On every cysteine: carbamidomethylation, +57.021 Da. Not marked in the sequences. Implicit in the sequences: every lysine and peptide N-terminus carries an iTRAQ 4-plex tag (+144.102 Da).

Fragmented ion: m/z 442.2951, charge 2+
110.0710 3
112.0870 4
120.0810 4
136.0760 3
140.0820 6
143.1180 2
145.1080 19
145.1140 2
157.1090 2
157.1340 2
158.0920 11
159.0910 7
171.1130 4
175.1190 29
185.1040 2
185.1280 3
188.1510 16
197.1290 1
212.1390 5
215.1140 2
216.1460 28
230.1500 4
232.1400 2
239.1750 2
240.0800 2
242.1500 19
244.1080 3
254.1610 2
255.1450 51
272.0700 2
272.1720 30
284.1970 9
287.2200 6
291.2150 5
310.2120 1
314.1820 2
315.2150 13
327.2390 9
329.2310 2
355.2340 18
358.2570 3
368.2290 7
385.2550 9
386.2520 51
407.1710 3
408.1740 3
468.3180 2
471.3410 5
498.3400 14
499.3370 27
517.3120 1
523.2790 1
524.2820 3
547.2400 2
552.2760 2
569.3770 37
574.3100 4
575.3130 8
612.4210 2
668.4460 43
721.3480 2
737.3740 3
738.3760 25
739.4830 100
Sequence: AVAIIPR 99%
PTMs: only the fixed ones | Formula: C38[13C]3H74N11[15N]O9 | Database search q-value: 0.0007 | Protein match: Radial spoke head protein 9 homolog (Rsph9, Q9D9V4) | Residues: 150-156 | Precursor neutral mass: 882.576 Da | Stretches of unproven order: none
Peak identities: y1 (175.1190) | y2 (272.1720) | y3 (385.2550) | y4 (498.3400) | y5 (569.3770) | y6 (668.4460) | b1 (216.1460) | b2 (315.2150) | b3 (386.2520) | b4 (499.3370) | b5 (612.4210) | y1-H2O (157.1090) | y1-NH3 (158.0920) | y2-H2O (254.1610) | y2-NH3 (255.1450) | y3-NH3 (368.2290) | a1 (188.1510) | a2 (287.2200) | a3 (358.2570) | a4 (471.3410) | internal VA-CO (143.1180) | internal AI-CO (157.1340) | internal VA (171.1130) | internal AI (185.1280) | internal VAI (284.1970) | imm. R-NH3 (112.0870) | whole tag (145.1080)

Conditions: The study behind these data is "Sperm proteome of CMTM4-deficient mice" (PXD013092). The origin of the sample is Mus musculus. Conditions of this sample: material: sperm; itraq mix: Cmtm4 knockout and wild type. Proteins were digested with trypsin. Acquired on Q Exactive.